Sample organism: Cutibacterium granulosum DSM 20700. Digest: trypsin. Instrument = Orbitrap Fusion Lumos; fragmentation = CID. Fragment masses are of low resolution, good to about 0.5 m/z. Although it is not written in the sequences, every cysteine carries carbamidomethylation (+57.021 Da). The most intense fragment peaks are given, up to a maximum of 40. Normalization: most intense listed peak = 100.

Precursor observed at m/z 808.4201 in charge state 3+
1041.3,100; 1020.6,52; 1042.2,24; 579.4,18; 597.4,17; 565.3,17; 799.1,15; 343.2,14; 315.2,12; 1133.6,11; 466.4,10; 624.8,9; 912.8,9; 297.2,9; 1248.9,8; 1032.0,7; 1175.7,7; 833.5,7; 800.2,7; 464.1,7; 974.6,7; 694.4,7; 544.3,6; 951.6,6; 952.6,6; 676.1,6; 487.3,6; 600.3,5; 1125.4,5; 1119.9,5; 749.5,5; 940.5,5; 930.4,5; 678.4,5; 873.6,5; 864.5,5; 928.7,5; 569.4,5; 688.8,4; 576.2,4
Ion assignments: 464.1 (y4), 565.3 (y5), 678.4 (y6), 749.5 (y7), 864.5 (y8), 951.6 (y9), 576.2 (y11 2+), 1248.9 (y12), 624.8 (y12 2+), 1041.3 (y19 2+), 343.2 (b4), 1175.7 (b11), 873.6 (b17 2+), 930.4 (b18 2+), 1125.4 (b22 2+), 1133.6 (y11-H2O), 579.4 (b11-H2O 2+), 315.2 (a4)
Suggested sequence: ADGVPVWVTHIPTVSDALTSMAR
Confidence in the match: 99%
Other possibilities: none found
Modified residues: none | Chemical formula: C107H171N29O33S | Precursor mass error: +2.9 ppm | Cleavages seen: 10 of 22 | Observed mass: 2422.238 Da